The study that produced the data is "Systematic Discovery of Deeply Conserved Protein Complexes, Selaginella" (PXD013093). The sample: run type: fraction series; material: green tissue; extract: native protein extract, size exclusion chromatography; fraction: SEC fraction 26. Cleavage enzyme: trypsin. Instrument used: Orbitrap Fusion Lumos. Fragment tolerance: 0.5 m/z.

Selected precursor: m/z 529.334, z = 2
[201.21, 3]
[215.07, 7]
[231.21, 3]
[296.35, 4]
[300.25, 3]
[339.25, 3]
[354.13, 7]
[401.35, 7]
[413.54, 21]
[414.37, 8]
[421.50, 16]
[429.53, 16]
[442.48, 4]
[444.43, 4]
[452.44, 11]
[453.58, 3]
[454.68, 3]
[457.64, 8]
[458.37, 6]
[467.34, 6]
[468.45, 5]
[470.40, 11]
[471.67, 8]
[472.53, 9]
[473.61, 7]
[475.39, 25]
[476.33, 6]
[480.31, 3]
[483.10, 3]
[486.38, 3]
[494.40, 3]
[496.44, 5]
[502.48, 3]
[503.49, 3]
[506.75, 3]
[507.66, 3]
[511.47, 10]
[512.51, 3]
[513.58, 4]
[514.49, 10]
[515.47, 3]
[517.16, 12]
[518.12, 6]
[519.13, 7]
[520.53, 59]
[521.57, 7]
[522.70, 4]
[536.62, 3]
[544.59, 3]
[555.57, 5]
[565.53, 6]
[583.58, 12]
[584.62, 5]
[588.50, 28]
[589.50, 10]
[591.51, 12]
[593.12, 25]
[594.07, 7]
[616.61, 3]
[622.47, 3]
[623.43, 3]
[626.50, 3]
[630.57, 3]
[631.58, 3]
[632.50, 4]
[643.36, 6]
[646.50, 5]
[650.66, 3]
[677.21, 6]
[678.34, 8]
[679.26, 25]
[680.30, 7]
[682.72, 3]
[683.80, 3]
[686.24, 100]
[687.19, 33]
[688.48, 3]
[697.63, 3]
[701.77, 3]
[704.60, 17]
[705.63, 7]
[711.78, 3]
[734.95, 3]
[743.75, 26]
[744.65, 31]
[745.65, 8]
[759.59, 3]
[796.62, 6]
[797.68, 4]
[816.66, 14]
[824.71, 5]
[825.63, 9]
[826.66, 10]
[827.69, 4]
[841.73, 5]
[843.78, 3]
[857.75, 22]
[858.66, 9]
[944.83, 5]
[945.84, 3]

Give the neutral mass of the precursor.
1056.653 Da, i.e. (m/z − 1.00728) × 2.

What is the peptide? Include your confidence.
LSLGVLGAISK
P(correct): 99%
Not ruled out: -

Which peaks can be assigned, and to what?
475.39 -> y(5), 588.50 -> y(6), 744.65 -> y(8), 857.75 -> y(9), 429.53 -> y(9) 2+, 201.21 -> b(2), 470.40 -> b(5), 583.58 -> b(6), 824.71 -> b(9), 296.35 -> b(3)-H2O, 452.44 -> b(5)-H2O, 565.53 -> b(6)-H2O, 622.47 -> b(7)-H2O, 520.53 -> precursor-H2O 2+, 453.58 -> b(5)-H2O 13C, 476.33 -> y(5) 13C, 584.62 -> b(6) 13C, 589.50 -> y(6) 13C, 745.65 -> y(8) 13C, 858.66 -> y(9) 13C

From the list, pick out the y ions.
y5, y6, y8 and y9.